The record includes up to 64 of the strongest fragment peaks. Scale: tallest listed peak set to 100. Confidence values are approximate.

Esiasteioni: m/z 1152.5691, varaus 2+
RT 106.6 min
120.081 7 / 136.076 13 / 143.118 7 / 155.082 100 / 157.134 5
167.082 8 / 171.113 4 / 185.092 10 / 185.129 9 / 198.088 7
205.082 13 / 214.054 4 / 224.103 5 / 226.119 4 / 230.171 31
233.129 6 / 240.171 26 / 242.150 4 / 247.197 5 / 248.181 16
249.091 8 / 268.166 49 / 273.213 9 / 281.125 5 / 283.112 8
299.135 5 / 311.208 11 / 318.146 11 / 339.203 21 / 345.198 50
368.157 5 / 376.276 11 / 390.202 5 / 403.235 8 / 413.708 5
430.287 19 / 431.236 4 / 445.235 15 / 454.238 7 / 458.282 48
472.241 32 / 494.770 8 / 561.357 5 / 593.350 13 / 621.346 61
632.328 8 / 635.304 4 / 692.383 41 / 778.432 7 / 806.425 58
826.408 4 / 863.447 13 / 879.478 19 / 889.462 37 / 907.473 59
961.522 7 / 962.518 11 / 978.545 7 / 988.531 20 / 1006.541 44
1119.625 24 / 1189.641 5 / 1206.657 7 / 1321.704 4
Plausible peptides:
#1 (tmt)-DLYANTVLSGGTTM(ox)YPGIAD (50%)
#2 (tmt)-DLYANTVLSGGTTM(ox)YPGLAD (50%)
The I/L forms fit the peaks equally well.
Measured neutral mass: 2303.124 Da
Assignments, assuming the first: 205.082 is y2, 472.241 is y5, 635.304 is y6, 345.198 is b1, 458.282 is b2, 621.346 is b3, 692.383 is b4, 806.425 is b5, 907.473 is b6, 1006.541 is b7, 1119.625 is b8, 1206.657 is b9, 889.462 is b6-H2O, 988.531 is b7-H2O, 1189.641 is b9-NH3, 430.287 is a2, 593.350 is a3, 778.432 is a5, 879.478 is a6, 978.545 is a7, 143.118 is internal GI-CO, 155.082 is internal PG, 157.134 is internal IA-CO, 171.113 is internal GI, 185.129 is internal IA, 242.150 is internal GIA, 249.091 is internal TM(ox), 268.166 is internal PGI, 318.146 is internal YPG, 339.203 is internal PGIA, 136.076 is imm. Y, 230.171 is whole tag

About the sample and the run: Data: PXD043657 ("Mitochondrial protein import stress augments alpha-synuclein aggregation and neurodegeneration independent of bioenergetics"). The sample analysed here came from Mus musculus. Conditions of this sample: material: spinal cord, Triton X-100 insoluble fraction; extract: 0.5% Triton X-100 insoluble fraction. Digested with trypsin. The experiment used Orbitrap Fusion Lumos as its mass spectrometer.